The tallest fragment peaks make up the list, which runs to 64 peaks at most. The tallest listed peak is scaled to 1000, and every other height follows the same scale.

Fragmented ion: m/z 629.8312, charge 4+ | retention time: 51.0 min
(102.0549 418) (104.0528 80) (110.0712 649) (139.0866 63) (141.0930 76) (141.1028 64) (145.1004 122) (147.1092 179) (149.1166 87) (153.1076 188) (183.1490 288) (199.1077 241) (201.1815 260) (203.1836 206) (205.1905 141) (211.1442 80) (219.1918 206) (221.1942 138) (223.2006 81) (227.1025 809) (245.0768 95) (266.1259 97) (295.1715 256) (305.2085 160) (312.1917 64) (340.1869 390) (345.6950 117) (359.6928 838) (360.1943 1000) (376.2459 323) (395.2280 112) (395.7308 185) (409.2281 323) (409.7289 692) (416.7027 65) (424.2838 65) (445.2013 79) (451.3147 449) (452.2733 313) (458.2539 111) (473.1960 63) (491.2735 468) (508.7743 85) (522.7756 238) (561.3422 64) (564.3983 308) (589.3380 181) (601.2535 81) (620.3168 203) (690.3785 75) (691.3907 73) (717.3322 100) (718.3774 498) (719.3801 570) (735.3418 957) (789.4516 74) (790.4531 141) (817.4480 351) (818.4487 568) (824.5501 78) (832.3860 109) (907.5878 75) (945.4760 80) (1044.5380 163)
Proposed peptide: [+304.2054]-ADEDPIMGFHQM[+15.9949]FLLK[+304.2054] - 50%; [+304.2054]-ADEDPIM[+15.9949]GFHQMFLLK[+304.2054] - 45%
Localization is not certain.
Source protein: Nuclear transport factor 2 (NUTF2, A0A452G0Y9) | Position in protein: 91-106 | Taxon: Capra hircus | Observed mass: 2515.296 Da
Fragment matches, taking the likeliest candidate: 102.05 (imm E), 104.05 (imm M), 110.07 (imm H), 305.21 (tag ion), 376.25 (b1), 451.31 (y1), 473.20 (MGFH internal), 491.27 (b2), 564.40 (y2), 620.32 (b3), 717.33 (b4-H2O), 735.34 (b4), 824.55 (y4), 832.39 (b5), 907.59 (y5-CH4SO), 945.48 (b6)

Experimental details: The analysed material came from Capra hircus. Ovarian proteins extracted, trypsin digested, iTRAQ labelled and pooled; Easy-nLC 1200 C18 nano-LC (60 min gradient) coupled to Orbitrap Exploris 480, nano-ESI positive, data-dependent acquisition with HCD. Recorded for this sample: strain: Anhui white goat; material: ovary; itraq mix: prepubertal and pubertal ovaries. The sample was digested using trypsin.